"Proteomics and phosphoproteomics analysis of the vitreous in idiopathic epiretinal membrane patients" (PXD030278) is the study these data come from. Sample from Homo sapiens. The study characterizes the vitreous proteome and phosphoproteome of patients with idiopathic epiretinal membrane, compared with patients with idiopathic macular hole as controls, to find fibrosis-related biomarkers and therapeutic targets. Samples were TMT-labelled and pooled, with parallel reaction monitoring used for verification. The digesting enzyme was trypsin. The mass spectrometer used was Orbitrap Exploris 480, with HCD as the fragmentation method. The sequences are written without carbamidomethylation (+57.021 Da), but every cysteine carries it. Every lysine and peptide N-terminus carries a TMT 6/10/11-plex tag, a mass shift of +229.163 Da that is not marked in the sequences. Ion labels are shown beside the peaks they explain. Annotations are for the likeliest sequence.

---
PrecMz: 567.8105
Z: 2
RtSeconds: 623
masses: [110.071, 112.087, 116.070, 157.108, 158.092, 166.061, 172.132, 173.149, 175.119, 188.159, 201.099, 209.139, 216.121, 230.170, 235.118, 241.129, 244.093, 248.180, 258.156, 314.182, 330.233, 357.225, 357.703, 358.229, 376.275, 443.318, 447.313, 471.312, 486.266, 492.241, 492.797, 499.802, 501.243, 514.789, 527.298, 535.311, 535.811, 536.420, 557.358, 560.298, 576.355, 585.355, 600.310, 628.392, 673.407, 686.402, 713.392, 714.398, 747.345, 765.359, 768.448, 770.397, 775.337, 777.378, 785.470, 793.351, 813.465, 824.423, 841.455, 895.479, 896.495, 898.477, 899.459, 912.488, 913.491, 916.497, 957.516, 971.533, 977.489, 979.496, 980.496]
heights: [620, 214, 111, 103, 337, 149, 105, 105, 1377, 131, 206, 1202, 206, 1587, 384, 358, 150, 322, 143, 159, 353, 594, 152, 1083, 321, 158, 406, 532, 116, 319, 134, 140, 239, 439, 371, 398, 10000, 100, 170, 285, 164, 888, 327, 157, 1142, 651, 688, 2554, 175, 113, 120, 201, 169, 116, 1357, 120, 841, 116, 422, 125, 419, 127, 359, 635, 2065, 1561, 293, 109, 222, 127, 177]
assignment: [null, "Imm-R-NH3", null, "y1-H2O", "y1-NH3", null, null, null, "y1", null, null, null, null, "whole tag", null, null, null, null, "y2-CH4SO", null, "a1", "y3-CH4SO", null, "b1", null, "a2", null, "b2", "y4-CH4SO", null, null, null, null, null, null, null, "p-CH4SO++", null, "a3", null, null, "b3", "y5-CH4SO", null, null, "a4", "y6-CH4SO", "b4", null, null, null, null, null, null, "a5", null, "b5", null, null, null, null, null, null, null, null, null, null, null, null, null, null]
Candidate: QINEVM[+15.9949]R
Confidence: high, 98%
Chemical formula: C44[13C]4H84N13[15N]O15S | Calculated mass: 1133.6066 Da | Bonds covered: 6 of 6 | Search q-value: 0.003 | Source protein: Amyloid beta precursor like protein 1 (APLP1, P51693) | Protein's organism: Homo sapiens | Precursor neutral mass: 1133.606 Da